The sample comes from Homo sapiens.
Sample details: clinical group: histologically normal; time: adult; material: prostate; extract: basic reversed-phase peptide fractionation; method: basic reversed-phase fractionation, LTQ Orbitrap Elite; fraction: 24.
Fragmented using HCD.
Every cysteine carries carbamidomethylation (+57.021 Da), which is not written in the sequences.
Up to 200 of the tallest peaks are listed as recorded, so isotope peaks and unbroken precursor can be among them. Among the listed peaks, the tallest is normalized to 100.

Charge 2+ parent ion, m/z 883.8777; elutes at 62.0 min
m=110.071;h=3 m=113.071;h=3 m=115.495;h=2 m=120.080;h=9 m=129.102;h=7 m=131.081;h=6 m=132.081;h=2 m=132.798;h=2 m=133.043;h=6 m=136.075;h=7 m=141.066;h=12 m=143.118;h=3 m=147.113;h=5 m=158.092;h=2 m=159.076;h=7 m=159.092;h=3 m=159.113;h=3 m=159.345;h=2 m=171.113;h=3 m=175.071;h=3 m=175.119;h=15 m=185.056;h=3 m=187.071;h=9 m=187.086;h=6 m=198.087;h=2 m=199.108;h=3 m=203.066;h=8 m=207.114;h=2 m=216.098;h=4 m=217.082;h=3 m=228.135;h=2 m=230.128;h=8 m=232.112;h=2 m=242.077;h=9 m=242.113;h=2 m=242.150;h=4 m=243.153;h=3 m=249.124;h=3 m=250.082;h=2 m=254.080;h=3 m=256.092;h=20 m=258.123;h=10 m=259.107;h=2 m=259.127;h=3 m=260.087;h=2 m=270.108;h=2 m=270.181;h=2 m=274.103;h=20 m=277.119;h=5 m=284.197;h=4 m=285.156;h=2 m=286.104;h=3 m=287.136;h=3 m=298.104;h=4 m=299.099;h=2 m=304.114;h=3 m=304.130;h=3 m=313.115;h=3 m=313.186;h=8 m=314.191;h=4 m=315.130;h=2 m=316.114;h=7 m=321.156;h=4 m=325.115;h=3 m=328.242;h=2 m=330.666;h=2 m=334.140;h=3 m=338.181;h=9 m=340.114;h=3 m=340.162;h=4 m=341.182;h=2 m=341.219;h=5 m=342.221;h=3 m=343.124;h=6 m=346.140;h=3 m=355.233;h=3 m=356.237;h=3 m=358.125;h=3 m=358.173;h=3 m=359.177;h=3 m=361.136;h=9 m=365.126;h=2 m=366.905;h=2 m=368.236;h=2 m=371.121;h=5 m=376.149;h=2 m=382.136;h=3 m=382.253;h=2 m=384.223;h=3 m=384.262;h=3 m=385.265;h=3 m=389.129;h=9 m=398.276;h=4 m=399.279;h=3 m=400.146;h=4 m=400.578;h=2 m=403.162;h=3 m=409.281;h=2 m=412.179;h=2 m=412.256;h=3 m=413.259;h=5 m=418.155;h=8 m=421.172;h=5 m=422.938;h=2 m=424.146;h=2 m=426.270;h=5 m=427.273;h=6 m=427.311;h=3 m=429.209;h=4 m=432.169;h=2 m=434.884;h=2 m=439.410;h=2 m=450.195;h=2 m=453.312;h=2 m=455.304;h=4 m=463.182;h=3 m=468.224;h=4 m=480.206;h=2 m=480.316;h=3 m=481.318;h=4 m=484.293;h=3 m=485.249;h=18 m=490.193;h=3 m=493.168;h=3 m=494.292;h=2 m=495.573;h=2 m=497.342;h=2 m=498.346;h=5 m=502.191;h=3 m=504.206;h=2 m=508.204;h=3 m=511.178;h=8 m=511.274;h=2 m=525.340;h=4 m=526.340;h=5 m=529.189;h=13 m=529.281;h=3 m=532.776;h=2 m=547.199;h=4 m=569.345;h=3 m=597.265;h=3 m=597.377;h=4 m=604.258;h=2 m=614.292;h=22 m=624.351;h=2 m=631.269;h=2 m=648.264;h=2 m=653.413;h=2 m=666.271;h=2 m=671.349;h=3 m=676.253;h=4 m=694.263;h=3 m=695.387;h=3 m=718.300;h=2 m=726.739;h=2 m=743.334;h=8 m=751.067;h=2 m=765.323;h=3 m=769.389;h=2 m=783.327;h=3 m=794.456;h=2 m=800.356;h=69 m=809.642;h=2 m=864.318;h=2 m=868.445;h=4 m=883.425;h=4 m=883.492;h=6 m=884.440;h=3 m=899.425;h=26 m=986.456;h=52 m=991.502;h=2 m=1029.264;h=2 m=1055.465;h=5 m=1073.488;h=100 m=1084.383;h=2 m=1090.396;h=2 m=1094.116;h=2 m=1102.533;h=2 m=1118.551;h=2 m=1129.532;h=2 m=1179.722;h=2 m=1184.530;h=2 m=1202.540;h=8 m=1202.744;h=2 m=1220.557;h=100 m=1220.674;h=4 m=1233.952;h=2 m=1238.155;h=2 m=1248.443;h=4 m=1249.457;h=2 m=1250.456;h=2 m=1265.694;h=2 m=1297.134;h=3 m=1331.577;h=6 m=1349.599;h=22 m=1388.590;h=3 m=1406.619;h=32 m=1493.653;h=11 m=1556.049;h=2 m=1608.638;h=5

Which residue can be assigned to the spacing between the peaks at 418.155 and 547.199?
The gap is 129.044, which matches glutamate (E), residue mass 129.043.

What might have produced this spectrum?
GTDSGEFSSVGEEFYR
P(correct): 0.99

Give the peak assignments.
1073.49: y9, 1220.56: y10, 800.36: y6, 986.46: y8, 1406.62: y12, 899.43: y7, 1349.60: y11, 614.29: y4, 274.10: b3, 256.09: b3-H2O, 485.25: y3, 175.12: y1, 529.19: b6-H2O, 141.07: b2-H2O, 1493.65: y13, 120.08: imm F, 361.14: b4, 338.18: y2, 187.07: int(GE), 389.13: int(DSGE), 242.08: int(DSG-H2O), 203.07: int(DS), 418.16: b5, 1202.54: y10-H2O, 743.33: y5, 316.11: int(GEE), 159.08: b2, 136.08: imm Y, 343.12: b4-H2O, 131.08: a2, 1331.58: y11-H2O, 277.12: int(EF), 421.17: int(SGEF), 547.20: b6, 468.22: y3-NH3, 298.10: int(GEE-H2O), 676.25: b7-H2O, 400.15: b5-H2O, 321.16: y2-NH3, 217.08: int(TD), 286.10: int(TDS-H2O), 334.14: int(GEF), 249.12: int(EF-CO), 463.18: int(GEEF), 304.11: int(TDS), 597.27: y4-NH3, 694.26: b7, 783.33: y6-NH3, 185.06: int(DS-H2O), 175.07: int(SS), 260.09: int(DSG), 666.27: a7, 259.11: int(EF-H2O), 158.09: y1-NH3

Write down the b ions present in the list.
b2, b3, b4, b5, b6 and b7.

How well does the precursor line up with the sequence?
With a calculated m/z of 883.8788, the error comes to -1.3 ppm.